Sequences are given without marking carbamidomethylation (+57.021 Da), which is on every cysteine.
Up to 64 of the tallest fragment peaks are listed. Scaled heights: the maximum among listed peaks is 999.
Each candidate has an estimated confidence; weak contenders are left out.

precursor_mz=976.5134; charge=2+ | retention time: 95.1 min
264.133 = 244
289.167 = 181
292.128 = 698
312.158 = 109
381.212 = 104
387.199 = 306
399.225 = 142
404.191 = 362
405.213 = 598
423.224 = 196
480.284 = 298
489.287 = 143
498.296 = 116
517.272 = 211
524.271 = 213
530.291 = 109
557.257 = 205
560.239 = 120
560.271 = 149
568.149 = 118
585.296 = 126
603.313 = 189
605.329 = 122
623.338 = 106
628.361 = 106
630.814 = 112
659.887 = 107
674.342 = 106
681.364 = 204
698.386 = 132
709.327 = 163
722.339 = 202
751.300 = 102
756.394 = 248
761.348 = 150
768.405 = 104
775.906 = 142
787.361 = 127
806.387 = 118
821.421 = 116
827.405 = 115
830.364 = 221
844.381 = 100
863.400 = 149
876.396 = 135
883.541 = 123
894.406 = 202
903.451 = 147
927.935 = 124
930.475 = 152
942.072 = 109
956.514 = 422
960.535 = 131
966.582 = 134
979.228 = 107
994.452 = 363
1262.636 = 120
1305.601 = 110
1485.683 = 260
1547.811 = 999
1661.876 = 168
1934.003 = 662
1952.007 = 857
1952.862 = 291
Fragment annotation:
mz,ion
404.19,y3 +DNR
517.27,y4 +I
903.45,y8
1547.81,y14
292.13,b2 +QY
405.21,b3 +I
603.31,b5 +PT
756.39,y7-H2O
387.20,b3-H2O
585.30,b5-H2O
698.39,b6-H2O
264.13,a2
1952.01,precursor
399.23,internal PTIS
498.30,internal PTISV
Proposed peptides: {"QYIPTISVFEGSLIDNR": "high"}
PTMs: none; Molecular formula: C88H138N22O28; Calculated mass: 1951.0051 Da; Explained intensity: 39%; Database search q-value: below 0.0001; Source protein: O-glycoside alpha-1,2-mannosyltransferase omh1 (omh1, O60160); Protein positions: 29-45; Species: Schizosaccharomyces pombe; Measured neutral mass: 1951.012 Da

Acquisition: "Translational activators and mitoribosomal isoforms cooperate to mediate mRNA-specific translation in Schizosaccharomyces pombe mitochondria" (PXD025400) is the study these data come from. The origin of the sample is Schizosaccharomyces pombe 927. Anti-cMyc immunoprecipitation from mitochondria (Mg2+), short SDS-PAGE migration, Coomassie staining, in-gel trypsin digestion; nanoElute C18 Aurora column 100 min gradient, timsTOF Pro PASEF DDA, m/z 100-1700. Sample conditions: material: mitochondria; extract: anti-cMyc immunoprecipitate. The enzyme used for digestion was trypsin. Instrument for these spectra: timsTOF Pro.